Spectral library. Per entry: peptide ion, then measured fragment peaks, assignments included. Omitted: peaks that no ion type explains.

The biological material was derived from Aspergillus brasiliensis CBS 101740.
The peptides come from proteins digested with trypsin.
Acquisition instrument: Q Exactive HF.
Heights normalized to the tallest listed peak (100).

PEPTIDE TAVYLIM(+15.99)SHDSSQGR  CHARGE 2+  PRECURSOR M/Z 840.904
<peaks>
[136.076, 14] (imm Y)
[145.096, 20] (a2)
[173.092, 71] (b2)
[232.140, 14] (y2)
[235.144, 14] (internal VY-CO)
[249.159, 18] (internal YL-CO)
[263.138, 15] (internal VY)
[272.159, 100] (b3)
[277.155, 11] (internal YL)
[376.222, 9] (internal VYL)
[407.228, 24] (a4)
[435.223, 47] (b4)
[478.712, 10] (y9-CH4SO^2+)
[510.709, 16] (y9^2+)
[530.293, 18] (b5-H2O)
[534.261, 47] (y5)
[535.253, 23] (y10-CH4SO^2+)
[548.307, 32] (b5)
[567.252, 24] (y10^2+)
[623.798, 26] (y11^2+)
[649.288, 38] (y6)
[673.324, 32] (y12-CH4SO^2+)
[705.321, 31] (y12^2+)
[722.856, 24] (y13-CH4SO^2+)
[754.852, 17] (y13^2+)
[786.342, 34] (y7)
[808.907, 60] (parent-CH4SO^2+)
[873.382, 81] (y8)
[956.418, 94] (y9-CH4SO)
[1020.416, 70] (y9)
[1069.497, 81] (y10-CH4SO)
[1133.500, 52] (y10)
[1182.580, 27] (y11-CH4SO)
[1246.572, 37] (y11)
[1345.637, 31] (y12-CH4SO)
[1409.638, 25] (y12)
</peaks>
How sure: confident